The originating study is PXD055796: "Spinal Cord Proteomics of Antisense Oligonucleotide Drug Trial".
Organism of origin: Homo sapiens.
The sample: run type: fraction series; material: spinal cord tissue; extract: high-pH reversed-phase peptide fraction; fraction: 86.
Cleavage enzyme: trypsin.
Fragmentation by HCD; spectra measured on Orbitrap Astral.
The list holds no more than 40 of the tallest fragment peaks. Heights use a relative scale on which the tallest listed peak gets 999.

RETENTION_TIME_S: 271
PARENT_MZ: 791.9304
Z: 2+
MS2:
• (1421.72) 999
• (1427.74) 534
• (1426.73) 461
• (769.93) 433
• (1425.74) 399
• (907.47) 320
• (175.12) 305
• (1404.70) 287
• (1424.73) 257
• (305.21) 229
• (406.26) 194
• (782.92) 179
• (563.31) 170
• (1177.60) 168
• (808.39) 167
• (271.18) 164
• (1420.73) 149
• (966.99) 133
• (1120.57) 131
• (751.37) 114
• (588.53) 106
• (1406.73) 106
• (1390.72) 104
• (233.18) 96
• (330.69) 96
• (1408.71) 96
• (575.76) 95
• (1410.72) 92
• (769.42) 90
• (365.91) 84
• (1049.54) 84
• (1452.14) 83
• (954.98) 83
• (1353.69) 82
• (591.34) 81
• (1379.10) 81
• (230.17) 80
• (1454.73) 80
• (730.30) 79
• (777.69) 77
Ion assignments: b7 907.47 | y1 175.12 | whole tag 305.21 | b1 406.26 | parent-H2O^2+ 782.92 | y5 563.31 | y12 1177.60 | b6 808.39 | y2-NH3 271.18 | y11 1120.57 | b5 751.37 | b12-H2O 1390.72 | y10 1049.54 | b4 591.34
Peptide: [TMTpro]-TGAGC[Carbamidomethyl]GVLSSTLR (confident, 99%)
Modifications: a TMTpro tag on the N-terminus and carbamidomethylation on C5 | Calculated monoisotopic mass: 1581.8469 Da | Error: -0.4 ppm | Matched intensity: 32% | Backbone bonds with an ion: 9 of 12 | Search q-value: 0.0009 | Source protein: Ribonuclease inhibitor (RNH1, P13489) | Position in protein: 98-110 | Precursor neutral mass: 1581.846 Da | Cleavage: one end was not made by the enzyme